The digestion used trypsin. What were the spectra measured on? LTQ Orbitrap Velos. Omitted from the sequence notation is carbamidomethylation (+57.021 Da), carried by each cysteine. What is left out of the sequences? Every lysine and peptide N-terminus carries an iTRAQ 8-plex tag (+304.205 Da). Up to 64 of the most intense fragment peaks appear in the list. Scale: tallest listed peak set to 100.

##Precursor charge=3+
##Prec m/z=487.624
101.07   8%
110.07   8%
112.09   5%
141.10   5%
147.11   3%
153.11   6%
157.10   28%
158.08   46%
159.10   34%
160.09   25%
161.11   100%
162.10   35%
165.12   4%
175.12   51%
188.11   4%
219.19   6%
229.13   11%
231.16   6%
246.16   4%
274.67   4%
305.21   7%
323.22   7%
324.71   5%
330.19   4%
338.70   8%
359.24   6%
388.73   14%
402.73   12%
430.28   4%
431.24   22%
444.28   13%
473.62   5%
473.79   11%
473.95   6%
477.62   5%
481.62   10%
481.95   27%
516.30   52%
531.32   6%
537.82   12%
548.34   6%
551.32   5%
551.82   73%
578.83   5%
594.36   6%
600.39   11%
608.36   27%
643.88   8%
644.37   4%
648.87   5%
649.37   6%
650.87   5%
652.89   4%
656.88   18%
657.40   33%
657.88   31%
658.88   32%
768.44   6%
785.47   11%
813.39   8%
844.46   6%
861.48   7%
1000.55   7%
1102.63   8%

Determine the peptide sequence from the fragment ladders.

A precursor at m/z 487.624 with charge 3+ means a neutral mass of 1459.850 Da.

y series read C-terminus first; origin at water plus a proton (19.018):
y1 175.12: +156.10 = R
y2 246.16: +71.04 = A
y3 359.24: +113.08 = L/I
y4 430.28: +71.04 = A
y6 600.39: +170.11 = a gap that could be A + V, or G + L/I
y7 657.40: +57.01 = G
y8 785.47: +128.07 = Q
y10 1000.55: +215.08 = a gap that could be N + T, or Q + S
Taking the last y ion from MH+ leaves 460.31 = R with the terminal +304.21

b ions read from the N-terminal end; the starting point is a proton (1.007):
b2 548.34: +547.33 = a gap that could be R + S, after taking off the terminal +304.21
b? 861.48: +313.14 = an open gap
b? 1102.63: +241.15 = a gap that could be L/I + Q
MH+ minus water minus the last b ion: 340.22 = an open gap

Given the precursor mass, the b ion at 548.34 and the y ion at 1000.55 break bonds that are 87.03 apart: S
Given the precursor mass, the b ion at 548.34 and the y ion at 785.47 break bonds that are 128.05 apart: Q

So far the sequence reads RSQQG[170.11 Da]ALAR, with masses in place of the unread parts. Any L could be I.

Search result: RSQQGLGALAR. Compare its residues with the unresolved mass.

Gap 170.11 -> LG (170.106)
Calculated mass 1459.853 Da; observed 1459.850 Da.

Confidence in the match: confident, 99%
Ions assigned:
ion	m/z
y1	175.12
y2	246.16
y3	359.24
y4	430.28
y6	600.39
y7	657.40
y8	785.47
y10	1000.55
b1 2+	231.16
b2	548.34
b2 2+	274.67
b3 2+	338.70
b4 2+	402.73
b5	861.48
b5 2+	431.24
b7 2+	516.30
b8	1102.63
b8 2+	551.82
b9 2+	608.36
b10 2+	643.88
y2-NH3	229.13
y8-NH3	768.44
b2-NH3	531.32
b3-NH3 2+	330.19
b5-NH3	844.46
parent-H2O 3+	481.62
parent-NH3 3+	481.95
imm(Q)	101.07
imm(R-NH3)	112.09